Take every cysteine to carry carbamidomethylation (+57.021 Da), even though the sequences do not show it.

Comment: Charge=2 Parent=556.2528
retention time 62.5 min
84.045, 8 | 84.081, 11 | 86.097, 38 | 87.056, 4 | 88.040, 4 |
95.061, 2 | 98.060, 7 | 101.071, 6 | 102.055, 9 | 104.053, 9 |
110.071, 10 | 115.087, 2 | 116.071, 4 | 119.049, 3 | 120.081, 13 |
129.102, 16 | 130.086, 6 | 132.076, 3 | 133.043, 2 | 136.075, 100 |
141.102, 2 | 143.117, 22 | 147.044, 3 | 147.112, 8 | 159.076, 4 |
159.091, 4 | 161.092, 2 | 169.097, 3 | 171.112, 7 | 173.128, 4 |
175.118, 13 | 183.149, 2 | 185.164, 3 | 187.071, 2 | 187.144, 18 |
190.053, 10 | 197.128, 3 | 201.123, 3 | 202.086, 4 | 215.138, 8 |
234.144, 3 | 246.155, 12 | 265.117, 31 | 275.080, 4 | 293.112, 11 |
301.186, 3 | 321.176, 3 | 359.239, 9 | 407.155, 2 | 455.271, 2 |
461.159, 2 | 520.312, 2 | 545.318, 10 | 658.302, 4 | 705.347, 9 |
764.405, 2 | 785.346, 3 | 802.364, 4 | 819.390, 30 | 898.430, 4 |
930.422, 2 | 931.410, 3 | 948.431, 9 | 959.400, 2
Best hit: YENCWLAR
Confidence: secure, 99%
Competing matches: none found
Modifications: only the fixed ones | Precursor mass error: -0.6 ppm | Intensity explained: 58% | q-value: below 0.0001
Peak identities: {"175.118": "y(1)+ +R", "246.155": "y(2)+ +A", "359.239": "y(3)+ +L", "545.318": "y(4)+ +W", "705.347": "y(5)+ +C", "819.390": "y(6)+ +N", "948.431": "y(7)+ +E", "293.112": "b(2)+ +YE", "407.155": "b(3)+ +N", "802.364": "y(6)-NH3+", "930.422": "y(7)-H2O+", "931.410": "y(7)-NH3+", "265.117": "a(2)+", "275.080": "internal NC", "461.159": "internal NCW", "84.045": "immonium E-H2O", "86.097": "immonium L/I", "87.056": "immonium N", "102.055": "immonium E", "133.043": "immonium C(cam)", "136.075": "immonium Y", "159.091": "immonium W"}

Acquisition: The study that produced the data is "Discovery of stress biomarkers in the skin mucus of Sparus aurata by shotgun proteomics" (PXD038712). The sample originates from Sparus aurata. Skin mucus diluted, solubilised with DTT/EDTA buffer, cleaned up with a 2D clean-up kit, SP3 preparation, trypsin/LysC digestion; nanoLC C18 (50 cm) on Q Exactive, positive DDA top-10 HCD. Recorded for this sample: material: skin mucus; treatment: hypoxia. Proteins were cut into peptides with trypsin. The spectra were recorded on Q Exactive.